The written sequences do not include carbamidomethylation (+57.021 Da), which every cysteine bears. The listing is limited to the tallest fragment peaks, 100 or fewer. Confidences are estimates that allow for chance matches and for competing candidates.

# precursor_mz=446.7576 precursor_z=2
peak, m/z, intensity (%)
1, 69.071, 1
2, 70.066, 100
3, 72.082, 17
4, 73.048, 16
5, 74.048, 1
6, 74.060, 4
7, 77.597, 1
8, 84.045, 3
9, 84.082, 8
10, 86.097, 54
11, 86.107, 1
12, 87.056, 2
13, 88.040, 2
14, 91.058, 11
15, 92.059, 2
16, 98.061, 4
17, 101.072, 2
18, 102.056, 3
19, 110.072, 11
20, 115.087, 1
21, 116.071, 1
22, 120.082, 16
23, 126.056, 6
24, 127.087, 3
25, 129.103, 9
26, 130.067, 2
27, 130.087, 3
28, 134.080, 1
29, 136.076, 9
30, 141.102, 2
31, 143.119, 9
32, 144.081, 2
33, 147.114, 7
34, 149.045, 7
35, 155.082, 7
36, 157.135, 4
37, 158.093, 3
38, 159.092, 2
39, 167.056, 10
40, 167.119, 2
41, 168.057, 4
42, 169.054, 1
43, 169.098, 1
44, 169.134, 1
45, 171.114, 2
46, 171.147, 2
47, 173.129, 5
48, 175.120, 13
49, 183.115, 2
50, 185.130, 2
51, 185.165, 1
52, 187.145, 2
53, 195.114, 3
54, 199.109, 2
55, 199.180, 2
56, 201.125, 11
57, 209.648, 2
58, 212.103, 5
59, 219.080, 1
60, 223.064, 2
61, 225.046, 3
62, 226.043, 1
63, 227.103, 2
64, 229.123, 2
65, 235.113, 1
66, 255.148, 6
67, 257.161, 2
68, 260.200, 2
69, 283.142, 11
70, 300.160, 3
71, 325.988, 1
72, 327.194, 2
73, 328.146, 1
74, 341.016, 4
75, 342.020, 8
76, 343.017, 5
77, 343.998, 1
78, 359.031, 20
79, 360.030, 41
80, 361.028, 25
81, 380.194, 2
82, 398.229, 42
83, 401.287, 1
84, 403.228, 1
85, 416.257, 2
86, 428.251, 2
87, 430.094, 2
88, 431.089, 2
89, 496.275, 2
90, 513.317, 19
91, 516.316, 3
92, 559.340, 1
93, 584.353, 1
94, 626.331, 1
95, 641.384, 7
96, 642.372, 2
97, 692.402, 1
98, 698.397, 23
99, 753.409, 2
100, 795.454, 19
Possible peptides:
1) PPGGAPAGLR [very strong]
Mods: none
Elemental formula: C39H65N13O11
Calculated mass: 891.4926 Da
Precursor error: +9.0 ppm
Backbone bonds with an ion: 5 of 9
Precursor neutral mass: 891.501 Da
Termini: one end was not made by the enzyme
Order taken from the database: P6-L9
Identified fragments: y1 (175.120); y5 (513.317); y5^2 (257.161); y6 (584.353); y8 (698.397); y9 (795.454); y9^2 (398.229); b2 (195.114); b5 (380.194); y1-NH3 (158.093); a2 (167.119); int(PG-CO) (127.087); int(AP-CO) (141.102); int(GL-CO) (143.119); int(PG) (155.082); int(AP) (169.098); int(GL) (171.114); int(PGG) (212.103); int(PGGA) (283.142); imm. P (70.066); imm. L/I (86.097)

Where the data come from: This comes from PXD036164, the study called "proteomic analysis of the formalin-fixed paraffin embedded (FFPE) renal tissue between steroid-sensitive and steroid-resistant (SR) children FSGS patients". Organism of origin: Homo sapiens. Experimental condition: material: kidney biopsy, formalin-fixed paraffin-embedded; clinical group: focal segmental glomerulosclerosis (children). Protein digestion was performed with trypsin. MS instrument: Q Exactive HF | fragmentation: HCD.